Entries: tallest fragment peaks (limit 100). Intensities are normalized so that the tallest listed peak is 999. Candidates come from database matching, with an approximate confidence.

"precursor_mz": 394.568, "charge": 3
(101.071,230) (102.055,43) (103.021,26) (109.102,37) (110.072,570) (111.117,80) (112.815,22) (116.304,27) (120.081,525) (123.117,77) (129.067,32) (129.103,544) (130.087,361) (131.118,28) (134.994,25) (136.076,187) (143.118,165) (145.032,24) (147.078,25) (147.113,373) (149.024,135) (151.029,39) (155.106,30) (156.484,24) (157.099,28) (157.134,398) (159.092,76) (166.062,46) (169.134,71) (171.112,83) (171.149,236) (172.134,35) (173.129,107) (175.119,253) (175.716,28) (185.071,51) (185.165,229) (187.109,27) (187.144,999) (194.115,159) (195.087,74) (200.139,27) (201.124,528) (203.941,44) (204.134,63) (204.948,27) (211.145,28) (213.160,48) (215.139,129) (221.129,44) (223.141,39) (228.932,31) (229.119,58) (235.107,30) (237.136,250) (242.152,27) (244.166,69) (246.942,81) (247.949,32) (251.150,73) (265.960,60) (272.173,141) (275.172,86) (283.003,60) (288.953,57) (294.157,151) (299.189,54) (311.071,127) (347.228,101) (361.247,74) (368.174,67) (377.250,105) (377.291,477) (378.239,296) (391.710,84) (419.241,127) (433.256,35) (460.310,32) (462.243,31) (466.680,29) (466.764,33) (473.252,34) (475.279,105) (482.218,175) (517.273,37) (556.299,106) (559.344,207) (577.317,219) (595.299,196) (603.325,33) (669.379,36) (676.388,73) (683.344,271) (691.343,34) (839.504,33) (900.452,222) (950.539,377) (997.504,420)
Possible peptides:
- TLQELHLSLK, confident
Modified residues: none
Calculated mass: 1180.6816 Da
Intensity explained: 30%
Source protein: Glutathione synthetase (Tb07.5F10.660, Q57UN0)
Location: 289-298
Measured neutral mass: 1180.682 Da
Order not fixed by the main ion series: T1-L2, E4-L5, S8-L9
Interpreted peaks: 101.071 [imm. Q]; 102.055 [imm. E]; 110.072 [imm. H]; 129.103 [y1-18]; 130.087 [y1-17]; 147.113 [y1]; 187.144 [a2]; 215.139 [b2]; 299.189 [y5^2+]; 347.228 [y3]; 460.310 [y4]; 475.279 [y8-18^2+]; 839.504 [y7]; 950.539 [y8-17]

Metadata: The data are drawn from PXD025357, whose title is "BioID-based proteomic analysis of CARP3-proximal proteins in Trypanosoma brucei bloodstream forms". Taxon: Trypanosoma brucei. Conditions of this sample: material: cells; time: bloodstream form. Cleavage enzyme: trypsin. The peptides were measured on Q Exactive. Fragment m/z values are singly charged equivalents where a charge could be assigned, and as recorded otherwise.